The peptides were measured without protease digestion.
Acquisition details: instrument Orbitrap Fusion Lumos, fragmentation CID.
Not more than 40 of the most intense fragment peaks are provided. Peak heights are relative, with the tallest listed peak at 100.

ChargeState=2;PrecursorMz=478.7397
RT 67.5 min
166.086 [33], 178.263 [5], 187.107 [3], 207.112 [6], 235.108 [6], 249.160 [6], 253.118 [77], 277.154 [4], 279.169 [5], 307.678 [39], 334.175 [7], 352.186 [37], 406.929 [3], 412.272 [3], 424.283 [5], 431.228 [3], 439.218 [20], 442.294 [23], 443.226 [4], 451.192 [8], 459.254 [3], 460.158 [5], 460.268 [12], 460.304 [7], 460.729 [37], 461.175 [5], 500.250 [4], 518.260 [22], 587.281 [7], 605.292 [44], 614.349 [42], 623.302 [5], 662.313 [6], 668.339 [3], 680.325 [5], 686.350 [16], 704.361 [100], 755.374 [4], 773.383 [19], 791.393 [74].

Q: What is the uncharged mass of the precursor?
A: The m/z less the proton mass (1.00728), all multiplied by 2, is 955.465 Da.

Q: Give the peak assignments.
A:
166.09 → y1
187.11 → SV internal
235.11 → y2-18
249.16 → a2
253.12 → y2
277.15 → b2
334.18 → b3
352.19 → y3
431.23 → b4
439.22 → y4
500.25 → b5-18
518.26 → b5
587.28 → b6-18
605.29 → b6
623.30 → y6
662.31 → y7-18
680.33 → y7
686.35 → b7-18
704.36 → b7
773.38 → b8-18
791.39 → b8

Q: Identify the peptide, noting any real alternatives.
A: LYGPSSVSF
Confidence in the match: almost certain

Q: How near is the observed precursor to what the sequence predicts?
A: theoretical_mz=478.7398; error=-0.3 ppm.

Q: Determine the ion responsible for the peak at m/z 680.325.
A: Ion y7 is the peak at m/z 680.325: the last 7 residues (GPSSVSF), charge 1+.